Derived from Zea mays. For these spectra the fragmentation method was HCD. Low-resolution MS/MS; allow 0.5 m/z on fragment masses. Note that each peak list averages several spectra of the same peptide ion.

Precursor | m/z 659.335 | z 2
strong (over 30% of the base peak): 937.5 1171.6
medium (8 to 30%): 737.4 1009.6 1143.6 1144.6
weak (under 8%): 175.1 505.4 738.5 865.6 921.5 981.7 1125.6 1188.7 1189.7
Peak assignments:
737.4	y7
937.5	b9
1171.6	b11
1143.6	y11-H2O or a11
738.5	y7+i
Peptide call: RPMPVPGSDAYK
Confidence: 90%
Formula: C58H92N16O17S
Calculated mass: 1316.6547 Da
Intensity explained: 78%